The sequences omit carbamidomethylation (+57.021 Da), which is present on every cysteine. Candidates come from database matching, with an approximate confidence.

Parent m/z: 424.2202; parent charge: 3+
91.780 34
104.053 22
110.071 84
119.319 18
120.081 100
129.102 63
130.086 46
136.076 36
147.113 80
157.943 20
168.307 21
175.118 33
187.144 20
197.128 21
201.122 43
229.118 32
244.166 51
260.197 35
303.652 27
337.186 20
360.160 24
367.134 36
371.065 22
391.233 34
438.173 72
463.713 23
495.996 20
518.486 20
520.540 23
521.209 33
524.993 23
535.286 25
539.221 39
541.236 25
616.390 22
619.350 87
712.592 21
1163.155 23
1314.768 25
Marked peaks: {"Imm-M": 104.053, "Imm-H": 110.071, "y1-H2O": 129.102, "y1-NH3": 130.086, "y1": 147.113, "LD-CO internal": 201.122, "LD internal": 229.118, "y2": 260.197, "DIM internal": 360.160, "b4": 367.134, "y3": 391.233, "b5": 438.173, "b6-H2O": 521.209, "b6": 539.221, "y5": 619.350}
Leading candidate: HGDGATLDIMLK - firm, 99%
PTMs: none | Molecular formula: C54H91N15O18S | Precursor mass error: +0.0 ppm | Explained intensity: 52% | Bond coverage: 7 of 11 | Source protein: Puromycin-sensitive aminopeptidase (Npepps, Q11011) | Measured neutral mass: 1269.639 Da | Residues whose order the peaks leave open: H1-G4, D8-I9

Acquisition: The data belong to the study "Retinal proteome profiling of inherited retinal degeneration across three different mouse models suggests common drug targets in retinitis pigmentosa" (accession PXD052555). The sample analysed here came from Mus musculus. Sample details: material: retina; genotype: Pde6b rd10 homozygous; health: retinitis pigmentosa model; time: postnatal day 38; setting: dark rearing to postnatal day 28, then cyclic light rearing for 9 days; sex: male. Cleaved with trypsin. Instrument used: Q Exactive. Fragmentation used: HCD.